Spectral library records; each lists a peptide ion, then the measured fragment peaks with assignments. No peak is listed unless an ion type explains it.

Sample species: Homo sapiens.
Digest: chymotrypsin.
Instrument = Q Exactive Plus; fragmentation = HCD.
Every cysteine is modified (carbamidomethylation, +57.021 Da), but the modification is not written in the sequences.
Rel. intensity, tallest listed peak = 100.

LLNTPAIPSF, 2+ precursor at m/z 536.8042
120.081	34	imm. F
141.102	3	internal-PA-CO
157.097	24	internal-PS-CO
166.086	33	y1
167.081	3	internal-PS-H2O
169.097	22	internal-PA
185.092	64	internal-PS
188.103	4	internal-NT-CO
198.087	4	internal-NT-H2O
199.180	27	a2
216.097	13	internal-NT
227.175	18	b2
228.135	3	internal-LN
235.107	3	y2-H2O
253.117	36	y2
270.144	6	internal-TPA
282.181	25	internal-PAI
311.171	3	internal-LNT-H2O
329.181	6	internal-LNT
332.159	12	y3-H2O
341.218	8	b3
350.170	100	y3
383.231	5	internal-TPAI
384.186	7	internal-NTPA
424.251	4	b4-H2O
442.264	11	b4
463.250	3	y4
592.343	18	b6-H2O
593.332	13	b6-NH3
610.354	9	b6
705.427	14	b7-H2O
706.417	12	b7-NH3
723.439	7	b7
Confidence: 0.99

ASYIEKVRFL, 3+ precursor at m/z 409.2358
102.055	4	imm. E
120.081	31	imm. F
131.081	36	a2
132.102	13	y1
136.075	62	imm. Y
159.076	19	b2
215.139	9	internal-IE-CO
223.107	64	internal-SY-CO
233.092	3	internal-SY-H2O
240.134	10	internal-EK-H2O
243.134	7	internal-IE
249.159	43	internal-YI-CO
251.102	36	internal-SY
258.145	3	internal-EK
277.154	10	internal-YI
279.169	4	y2
304.129	3	b3-H2O
323.207	3	y5-NH3++
331.720	9	y5++
364.185	5	internal-SYI
387.235	16	y6-H2O++
396.243	8	y6++
435.272	11	y3
452.783	34	y7++
513.312	4	internal-EKVR
577.831	41	y9++
662.432	48	y5
773.461	8	y6-H2O
774.451	5	y6-NH3
791.476	100	y6
904.560	35	y7
Confidence: 0.99